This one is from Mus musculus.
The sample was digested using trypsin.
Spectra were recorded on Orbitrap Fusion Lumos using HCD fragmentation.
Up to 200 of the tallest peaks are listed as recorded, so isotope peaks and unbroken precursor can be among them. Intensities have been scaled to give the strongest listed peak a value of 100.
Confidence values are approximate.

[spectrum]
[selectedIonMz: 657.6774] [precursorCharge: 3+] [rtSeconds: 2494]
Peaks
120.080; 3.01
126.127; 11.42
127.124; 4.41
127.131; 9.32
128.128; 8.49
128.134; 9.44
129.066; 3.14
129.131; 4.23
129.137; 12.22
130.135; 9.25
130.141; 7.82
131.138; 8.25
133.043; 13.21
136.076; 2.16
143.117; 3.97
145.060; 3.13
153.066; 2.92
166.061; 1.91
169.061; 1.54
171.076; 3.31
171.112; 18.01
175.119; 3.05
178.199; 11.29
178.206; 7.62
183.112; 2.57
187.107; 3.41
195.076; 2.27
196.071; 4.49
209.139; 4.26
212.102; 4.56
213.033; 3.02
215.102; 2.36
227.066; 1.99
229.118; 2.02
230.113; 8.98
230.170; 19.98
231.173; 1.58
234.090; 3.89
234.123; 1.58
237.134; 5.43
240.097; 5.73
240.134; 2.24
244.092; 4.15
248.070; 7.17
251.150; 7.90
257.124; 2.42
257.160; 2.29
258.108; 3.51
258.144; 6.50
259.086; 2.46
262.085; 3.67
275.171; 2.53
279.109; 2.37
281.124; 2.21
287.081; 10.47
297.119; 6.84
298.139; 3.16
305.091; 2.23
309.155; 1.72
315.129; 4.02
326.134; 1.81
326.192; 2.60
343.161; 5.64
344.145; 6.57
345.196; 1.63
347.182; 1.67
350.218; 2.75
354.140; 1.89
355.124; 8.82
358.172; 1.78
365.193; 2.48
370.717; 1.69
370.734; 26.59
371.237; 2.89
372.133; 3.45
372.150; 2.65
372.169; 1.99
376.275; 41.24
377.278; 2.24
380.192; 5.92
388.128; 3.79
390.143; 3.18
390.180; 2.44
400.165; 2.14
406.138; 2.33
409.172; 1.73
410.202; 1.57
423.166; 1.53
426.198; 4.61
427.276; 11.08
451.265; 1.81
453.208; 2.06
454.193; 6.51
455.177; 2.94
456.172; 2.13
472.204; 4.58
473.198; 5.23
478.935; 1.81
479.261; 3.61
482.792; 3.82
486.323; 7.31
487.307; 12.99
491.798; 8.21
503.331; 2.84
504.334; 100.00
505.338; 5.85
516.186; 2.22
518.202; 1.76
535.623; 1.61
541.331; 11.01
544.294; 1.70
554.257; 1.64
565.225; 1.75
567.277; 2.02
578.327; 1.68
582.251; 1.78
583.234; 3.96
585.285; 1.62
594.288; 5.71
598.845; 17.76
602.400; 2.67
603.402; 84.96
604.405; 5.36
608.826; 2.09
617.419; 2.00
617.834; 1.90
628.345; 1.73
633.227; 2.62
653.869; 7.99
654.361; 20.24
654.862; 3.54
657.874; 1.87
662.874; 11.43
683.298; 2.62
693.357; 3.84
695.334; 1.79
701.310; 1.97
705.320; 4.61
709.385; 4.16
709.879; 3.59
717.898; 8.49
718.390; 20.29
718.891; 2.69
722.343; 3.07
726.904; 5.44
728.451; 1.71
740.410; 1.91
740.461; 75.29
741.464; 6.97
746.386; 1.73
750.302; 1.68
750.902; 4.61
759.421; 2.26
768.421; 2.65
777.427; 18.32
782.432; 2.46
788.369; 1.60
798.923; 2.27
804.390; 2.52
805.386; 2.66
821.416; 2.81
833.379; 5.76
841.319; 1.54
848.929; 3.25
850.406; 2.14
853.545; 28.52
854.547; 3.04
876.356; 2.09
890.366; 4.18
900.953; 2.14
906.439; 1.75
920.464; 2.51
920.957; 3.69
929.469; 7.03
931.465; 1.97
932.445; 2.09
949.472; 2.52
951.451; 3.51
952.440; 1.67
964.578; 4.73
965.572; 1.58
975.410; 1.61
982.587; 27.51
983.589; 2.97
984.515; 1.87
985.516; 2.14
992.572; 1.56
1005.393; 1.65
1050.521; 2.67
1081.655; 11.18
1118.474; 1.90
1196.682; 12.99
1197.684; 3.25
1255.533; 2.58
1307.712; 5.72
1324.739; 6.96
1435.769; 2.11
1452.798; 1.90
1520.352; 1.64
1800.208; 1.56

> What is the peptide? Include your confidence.
IGSC[Carbamidomethyl]TQQDVELHVQK[TMT6plex] (confident)

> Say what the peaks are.
126.13 reporter; 127.12 reporter; 127.13 reporter; 128.13 reporter; 128.13 reporter; 129.13 reporter; 129.14 reporter; 130.14 reporter; 130.14 reporter; 131.14 reporter; 133.04 C(cam) immonium; 143.12 a2; 145.06 GS internal; 171.11 b2; 187.11 DV-CO internal; 209.14 HV-CO internal; 212.10 TQ-H2O internal; 215.10 DV internal; 229.12 VE internal; 230.11 TQ internal; 230.17 tag ion; 231.17 tag ion M+1; 234.09 C[Carbamidomethyl]T-CO internal; 237.13 HV internal; 240.13 b3-H2O; 244.09 QD internal; 248.07 SC[Carbamidomethyl] internal; 251.15 LH internal; 257.12 QQ internal; 258.14 b3; 262.09 C[Carbamidomethyl]T internal; 287.08 GSC[Carbamidomethyl]-H2O internal; 305.09 GSC[Carbamidomethyl] internal; 326.13 DVE-H2O internal; 343.16 QDV internal; 344.15 DVE internal; 350.22 LHV internal; 358.17 TQQ internal; 365.19 HVQ internal; 370.73 y4(2+); 371.24 y4(2+) M+1; 372.13 C[Carbamidomethyl]TQ-H2O internal; 372.15 QQD internal; 376.28 y1; 377.28 y1 M+1; 380.19 ELH internal; 390.14 C[Carbamidomethyl]TQ internal; 400.17 b4-H2O; 406.14 GSC[Carbamidomethyl]T internal; 427.28 y5(2+); 472.20 QDVE internal; 473.20 TQQD internal; 479.26 VELH internal; 482.79 y6-H2O(2+); 486.32 y2-H2O; 487.31 y2-NH3; 491.80 y6(2+); 504.33 y2; 505.34 y2 M+1; 518.20 C[Carbamidomethyl]TQQ internal; 541.33 y7(2+); 598.85 y8(2+); 603.40 y3; 604.41 y3 M+1; 653.87 y9-H2O(2+); 654.36 y9-NH3(2+); 654.86 y9-NH3(2+) M+1; 662.87 y9(2+); 717.90 y10-H2O(2+); 718.39 y10-NH3(2+); 718.89 y10-NH3(2+) M+1; 726.90 y10(2+); 740.46 y4; 741.46 y4 M+1; 768.42 y11-H2O(2+); 777.43 y11(2+); 848.93 y12-NH3(2+); 853.55 y5; 854.55 y5 M+1; 890.37 b8; 900.95 y13(2+); 920.46 y14-H2O(2+); 920.96 y14-NH3(2+); 929.47 y14(2+); 964.58 y6-H2O; 982.59 y6; 983.59 y6 M+1; 1081.66 y7; 1118.47 b10; 1196.68 y8; 1197.68 y8 M+1; 1307.71 y9-NH3; 1324.74 y9; 1435.77 y10-NH3; 1452.80 y10

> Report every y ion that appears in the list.
y1, y2, y3, y4, y5, y6, y7, y8, y9, y10, y11, y13 and y14.